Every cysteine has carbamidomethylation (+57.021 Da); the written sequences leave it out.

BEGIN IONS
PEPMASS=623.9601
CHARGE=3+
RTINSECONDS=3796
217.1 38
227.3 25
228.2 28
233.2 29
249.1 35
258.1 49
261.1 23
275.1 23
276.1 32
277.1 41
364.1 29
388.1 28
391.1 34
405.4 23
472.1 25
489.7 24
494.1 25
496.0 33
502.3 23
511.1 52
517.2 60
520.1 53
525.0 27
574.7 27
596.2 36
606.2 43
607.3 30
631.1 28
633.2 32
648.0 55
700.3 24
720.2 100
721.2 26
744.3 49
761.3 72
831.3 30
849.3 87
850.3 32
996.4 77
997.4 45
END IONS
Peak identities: 720.2 (y6), 849.3 (y7), 996.4 (y8), 761.3 (b6), 517.2 (b4), 648.0 (b5), 520.1 (y4), 511.1 (b8 2+), 997.4 (y8 isotope), 391.1 (y3), 850.3 (y7 isotope), 276.1 (y2), 633.2 (y5), 388.1 (b3), 631.1 (b5-NH3), 721.2 (y6 isotope), 489.7 (y8-H2O 2+), 275.1 (b2), 502.3 (b8-H2O 2+)
Best hit: CNLEMILFESLEDEK
Probability: 0.99
Other candidates: n/a
Mods: only the fixed ones; Chemical formula: C80H128N18O29S2; Precursor error: +2.6 ppm; Explained intensity: 57%; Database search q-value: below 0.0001; Source protein: Glutamate synthase [NADPH] large chain (gltA, P39812); Taxon: Bacillus subtilis; Measured neutral mass: 1868.858 Da

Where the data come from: The sample was sourced from Bacillus subtilis subsp. subtilis NCIB 3610 = ATCC 6051 = DSM 10. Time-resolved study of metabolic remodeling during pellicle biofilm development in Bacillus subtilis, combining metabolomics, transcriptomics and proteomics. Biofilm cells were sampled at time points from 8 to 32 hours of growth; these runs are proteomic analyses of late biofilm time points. Proteins were subjected to digestion with trypsin. Dissociation method: HCD. Low-resolution MS/MS; allow 0.5 m/z on fragment masses.